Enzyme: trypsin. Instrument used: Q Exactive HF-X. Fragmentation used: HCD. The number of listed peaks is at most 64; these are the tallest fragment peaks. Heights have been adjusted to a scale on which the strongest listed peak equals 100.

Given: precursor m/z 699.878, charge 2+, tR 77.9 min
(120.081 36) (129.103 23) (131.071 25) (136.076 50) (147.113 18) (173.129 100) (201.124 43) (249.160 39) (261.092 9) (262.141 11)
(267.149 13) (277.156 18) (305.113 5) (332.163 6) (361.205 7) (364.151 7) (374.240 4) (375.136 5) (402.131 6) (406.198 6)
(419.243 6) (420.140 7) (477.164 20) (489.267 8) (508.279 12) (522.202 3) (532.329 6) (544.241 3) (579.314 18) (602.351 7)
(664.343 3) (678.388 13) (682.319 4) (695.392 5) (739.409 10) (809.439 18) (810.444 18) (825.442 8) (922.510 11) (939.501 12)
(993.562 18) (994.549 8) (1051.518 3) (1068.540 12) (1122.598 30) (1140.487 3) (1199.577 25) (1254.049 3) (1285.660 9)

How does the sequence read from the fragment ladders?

Since the precursor at m/z 699.878 has charge 2+, its neutral mass is 1397.741 Da.

From the C-terminus, the y series, with water plus one proton (19.018) as its origin:
y? 419.243: +400.225 = a gap, not read here
y? 532.329: +113.086 = L/I
y? 695.392: +163.063 = Y
y? 809.439: +114.047 = N
y? 922.510: +113.071 = L/I
y? 993.562: +71.052 = A
y? 1122.598: +129.036 = E
y? 1285.660: +163.062 = Y
Delta (MH+ - last y): 113.09 = L/I

The b series goes from the N-terminus, and its starting value is a proton (1.007):
b2 277.156: +276.149 = a mass that would fit L/I + Y
b3 406.198: +129.042 = E

Combined: LYEALNYL[400.225 Da]. These steps give only the mass of each gap. Read L as L or I.

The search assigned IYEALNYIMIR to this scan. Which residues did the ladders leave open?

- MIR: calculated 400.226, observed 400.225
Peptide mass: 1397.738 Da (calculated).

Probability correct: 0.99
What each peak is: y3 at 419.24, y4 at 532.33, y5 at 695.39, y6 at 809.44, y7 at 922.51, y8 at 993.56, y9 at 1122.60, y10 at 1285.66, b2 at 277.16, b3 at 406.20, a2 at 249.16, internal YEA at 364.15, immonium Y at 136.08, y6 isotope at 810.44
Likely co-fragmented peptide: TVMENFVAFVDK/2 at m/z 700.35, with y1 at 147.11, b2 at 201.12, y2 at 262.14, b3 at 332.16, y4 at 508.28, y5 at 579.31, y6 at 678.39, y8 at 939.50, y9 at 1068.54, y10 at 1199.58